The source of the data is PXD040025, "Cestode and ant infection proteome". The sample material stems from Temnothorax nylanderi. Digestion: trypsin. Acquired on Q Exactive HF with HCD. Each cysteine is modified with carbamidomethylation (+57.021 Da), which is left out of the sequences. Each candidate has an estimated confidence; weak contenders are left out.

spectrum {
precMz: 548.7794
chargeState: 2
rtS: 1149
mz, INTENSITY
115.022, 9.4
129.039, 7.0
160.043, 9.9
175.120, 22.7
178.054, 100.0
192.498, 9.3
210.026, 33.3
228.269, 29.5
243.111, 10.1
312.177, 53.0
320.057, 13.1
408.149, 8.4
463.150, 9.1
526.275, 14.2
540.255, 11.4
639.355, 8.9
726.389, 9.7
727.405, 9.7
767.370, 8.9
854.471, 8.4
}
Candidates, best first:
1) QNQSLVDHR: 99%
Mods: none | Precursor error: +1.9 ppm | Intensity explained: 36% | Bonds covered: 6 of 8 | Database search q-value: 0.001 | Residues the ladder does not order: Q1-N2, V6-D7
Marked peaks:
y2: 312.177
y1: 175.120
y4: 526.275
prec-NH3++: 540.255
b2: 243.111
y6: 726.389
y5: 639.355
b7-H2O: 767.370